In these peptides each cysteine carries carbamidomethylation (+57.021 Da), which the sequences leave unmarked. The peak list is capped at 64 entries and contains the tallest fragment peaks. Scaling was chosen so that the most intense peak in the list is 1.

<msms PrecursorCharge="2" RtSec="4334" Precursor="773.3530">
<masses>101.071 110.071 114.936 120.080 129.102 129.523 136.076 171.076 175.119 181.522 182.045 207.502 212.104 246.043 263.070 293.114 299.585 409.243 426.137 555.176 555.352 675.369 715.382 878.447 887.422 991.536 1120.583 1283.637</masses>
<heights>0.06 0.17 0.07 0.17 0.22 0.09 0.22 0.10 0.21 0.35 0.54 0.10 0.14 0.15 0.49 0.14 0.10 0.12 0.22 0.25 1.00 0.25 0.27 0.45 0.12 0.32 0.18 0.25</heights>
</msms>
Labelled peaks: y5 at 555.35 | y6 +C at 715.38 | y7 +Y at 878.45 | y8 +I at 991.54 | y9 +E at 1120.58 | y10 +Y at 1283.64 | b2 +DM[+15.9949] at 263.07 | b3 +Y at 426.14 | b4 +E at 555.18 | y1-H2O at 129.10 | internal YE at 293.11 | internal PPTL at 409.24 | imm(Y) at 136.08
Match: DM[+15.9949]YEIYCPPTLK (prob. 99%)
Elemental formula: C69H104N14O22S2; Error: +1.5 ppm; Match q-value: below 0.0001; Protein: TB2/DP1, HVA22 family protein (TGME49_211710, A0A125YSH5); Residues: 121-132; Measured neutral mass: 1544.691 Da

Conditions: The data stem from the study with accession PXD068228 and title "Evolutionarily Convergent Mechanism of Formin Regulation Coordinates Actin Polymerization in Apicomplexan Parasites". Sample origin: Toxoplasma gondii ME49. Enzymatic digestion was performed using trypsin. Instrument | Orbitrap Eclipse.